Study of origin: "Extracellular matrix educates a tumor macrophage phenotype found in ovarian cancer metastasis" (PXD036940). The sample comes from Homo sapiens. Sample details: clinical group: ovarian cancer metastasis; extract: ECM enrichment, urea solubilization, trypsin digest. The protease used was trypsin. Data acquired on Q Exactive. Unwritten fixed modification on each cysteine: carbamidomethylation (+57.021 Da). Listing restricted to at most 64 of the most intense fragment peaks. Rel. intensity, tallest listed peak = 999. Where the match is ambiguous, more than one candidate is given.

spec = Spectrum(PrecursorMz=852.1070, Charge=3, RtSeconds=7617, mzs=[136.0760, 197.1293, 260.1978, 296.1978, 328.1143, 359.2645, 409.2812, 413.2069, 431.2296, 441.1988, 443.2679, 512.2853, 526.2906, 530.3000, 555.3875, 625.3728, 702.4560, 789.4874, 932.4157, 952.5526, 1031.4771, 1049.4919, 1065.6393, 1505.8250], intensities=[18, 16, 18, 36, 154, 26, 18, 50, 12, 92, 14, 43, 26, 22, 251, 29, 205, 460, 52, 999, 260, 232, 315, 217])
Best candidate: GVISDGNSYGVPDDLLYSFPVVIK, 90%
Modified residues: none | Cleavages seen: 8 of 23 | Protein match: Malate dehydrogenase, cytoplasmic (MDH1, P40925) | Residues: 270-293 | Protein's organism: Homo sapiens | Specificity: one end was not made by the enzyme | Residues the ladder does not order: G1-V11, P12-L15, P20-V21, I23-K24
Explained peaks: {"Imm-Y": 136.0760, "internal-VP": 197.1293, "y2": 260.1978, "internal-PVV": 296.1978, "internal-PDD": 328.1143, "y3": 359.2645, "internal-PVVI": 409.2812, "internal-SFPV": 431.2296, "internal-PDDL": 441.1988, "internal-FPVV": 443.2679, "y5": 555.3875, "y6": 702.4560, "y7": 789.4874, "b10-H2O": 932.4157, "y8": 952.5526, "b11-H2O": 1031.4771, "b11": 1049.4919, "y9": 1065.6393, "y13": 1505.8250}